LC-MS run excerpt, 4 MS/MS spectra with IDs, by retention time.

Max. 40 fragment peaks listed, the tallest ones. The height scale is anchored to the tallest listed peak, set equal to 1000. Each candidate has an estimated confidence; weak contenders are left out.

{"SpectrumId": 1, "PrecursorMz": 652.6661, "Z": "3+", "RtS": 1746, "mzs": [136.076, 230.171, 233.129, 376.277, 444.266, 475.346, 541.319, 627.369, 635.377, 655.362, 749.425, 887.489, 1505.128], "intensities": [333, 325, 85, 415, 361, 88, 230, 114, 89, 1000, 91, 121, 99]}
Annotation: 376.277 is y1+ | 475.346 is y2+ | 635.377 is y3+ | 749.425 is y4+ | 444.266 is b2+ | 541.319 is b3+ | 655.362 is b4+ | 627.369 is a4+ | 136.076 is Y immonium | 230.171 is whole tag
First choice: [TMT6plex]-VDPNPYYENC[Carbamidomethyl]VK[TMT6plex] (99%)
Chemical formula: C82[13C]8H136N18[15N]2O26S
Mass error: -5.1 ppm
Matched intensity: 91%
Observed mass: 1954.976 Da

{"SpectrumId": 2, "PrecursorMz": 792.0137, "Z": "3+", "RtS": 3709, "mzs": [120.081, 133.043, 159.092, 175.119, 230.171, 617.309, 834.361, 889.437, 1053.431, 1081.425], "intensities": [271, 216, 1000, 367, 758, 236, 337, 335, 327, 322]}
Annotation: 175.119 is y1+ | 889.437 is y9+ | 617.309 is b4+ | 834.361 is b6+ | 1081.425 is b8+ | 1053.431 is a8+ | 120.081 is F immonium | 133.043 is C(cam) immonium | 159.092 is W immonium | 230.171 is whole tag
First choice: [TMT6plex]-DQGSC[Carbamidomethyl]GSC[Carbamidomethyl]WAFGAAEAISDR (90%)
Chemical formula: C95[13C]4H149N28[15N]O35S2
Mass error: -5.2 ppm
Matched intensity: 100%
Observed mass: 2373.019 Da

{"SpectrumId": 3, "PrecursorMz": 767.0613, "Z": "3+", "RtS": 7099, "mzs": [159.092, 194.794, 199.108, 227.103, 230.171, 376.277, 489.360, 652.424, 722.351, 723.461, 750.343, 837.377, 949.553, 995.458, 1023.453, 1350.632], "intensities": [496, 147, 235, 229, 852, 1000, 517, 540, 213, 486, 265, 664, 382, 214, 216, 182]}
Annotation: 376.277 is y1+ | 489.360 is y2+ | 652.424 is y3+ | 723.461 is y4+ | 949.553 is y6+ | 750.343 is b4+ | 837.377 is b5+ | 1023.453 is b6+ | 1350.632 is b9+ | 722.351 is a4+ | 995.458 is a6+ | 199.108 is internal PE-CO | 227.103 is internal PE | 159.092 is W immonium | 230.171 is whole tag
First choice: [TMT6plex]-WSSC[Carbamidomethyl]SWVLDPEAYIK[TMT6plex] (99%)
Chemical formula: C101[13C]8H161N21[15N]2O29S
Mass error: -6.1 ppm
Matched intensity: 98%
Observed mass: 2298.162 Da

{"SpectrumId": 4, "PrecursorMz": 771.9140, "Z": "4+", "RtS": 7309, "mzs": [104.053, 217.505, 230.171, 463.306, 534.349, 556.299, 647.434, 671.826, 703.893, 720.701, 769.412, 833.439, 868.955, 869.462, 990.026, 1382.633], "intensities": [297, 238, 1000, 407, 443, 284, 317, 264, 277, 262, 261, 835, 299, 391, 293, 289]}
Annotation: 463.306 is y2+ | 534.349 is y3+ | 647.434 is y4+ | 703.893 is b8++ | 769.412 is b9++ | 833.439 is b11++ | 868.955 is b12++ | 990.026 is b14++ | 104.053 is M immonium | 230.171 is whole tag | 869.462 is b12++ M+1
First choice: [TMT6plex]-VFPDK[TMT6plex]ETMMAGALEMAQEIASK[TMT6plex] (90%)
Chemical formula: C127[13C]12H229N28[15N]3O40S3
Mass error: -1.5 ppm
Matched intensity: 78%
Observed mass: 3083.627 Da

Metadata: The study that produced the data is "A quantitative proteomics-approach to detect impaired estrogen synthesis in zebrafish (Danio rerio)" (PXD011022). The sample derives from Danio rerio. Sample details: material: liver; time: 21 days exposure. Digestion enzyme: trypsin. MS instrument: Q Exactive.